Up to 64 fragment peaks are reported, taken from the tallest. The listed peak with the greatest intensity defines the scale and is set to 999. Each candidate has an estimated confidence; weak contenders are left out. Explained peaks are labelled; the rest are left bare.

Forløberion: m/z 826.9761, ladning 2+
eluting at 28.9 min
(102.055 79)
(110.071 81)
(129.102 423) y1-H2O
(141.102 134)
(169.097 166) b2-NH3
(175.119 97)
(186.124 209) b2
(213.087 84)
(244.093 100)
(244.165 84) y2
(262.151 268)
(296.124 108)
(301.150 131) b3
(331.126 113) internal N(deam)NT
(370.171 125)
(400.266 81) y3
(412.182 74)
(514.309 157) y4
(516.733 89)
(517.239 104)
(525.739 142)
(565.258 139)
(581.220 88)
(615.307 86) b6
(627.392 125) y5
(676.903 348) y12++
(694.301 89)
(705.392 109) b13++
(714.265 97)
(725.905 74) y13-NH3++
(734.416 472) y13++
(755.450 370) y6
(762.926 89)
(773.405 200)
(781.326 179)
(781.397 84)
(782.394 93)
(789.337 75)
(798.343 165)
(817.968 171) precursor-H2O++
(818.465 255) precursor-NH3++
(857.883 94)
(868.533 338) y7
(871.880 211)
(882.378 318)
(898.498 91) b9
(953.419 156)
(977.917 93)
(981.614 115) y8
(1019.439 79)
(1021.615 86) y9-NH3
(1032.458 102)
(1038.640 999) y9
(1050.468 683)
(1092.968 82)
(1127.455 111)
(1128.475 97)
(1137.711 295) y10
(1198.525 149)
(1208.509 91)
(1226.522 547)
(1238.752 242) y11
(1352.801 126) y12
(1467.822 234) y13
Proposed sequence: GKN(deam)NTVGLIQLNRPK (confident)
Molecular formula: C71H125N23O22
Calculated monoisotopic mass: 1651.9370 Da
Mass error: +0.4 ppm
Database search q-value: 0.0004
Source protein: Enoyl-CoA hydratase, mitochondrial (ECHS1, P30084)
Residues: 42-56
Taxon: Homo sapiens
Observed mass: 1651.938 Da

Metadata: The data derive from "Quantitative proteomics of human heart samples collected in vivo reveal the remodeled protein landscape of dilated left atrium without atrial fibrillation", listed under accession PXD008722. The sample is from Homo sapiens. The sample: material: right atrium biopsy; clinical group: mitral valve regurgitation; fraction: 1. Digestion: trypsin. The peptide ions were fragmented by HCD; the mass spectrometer was Q Exactive.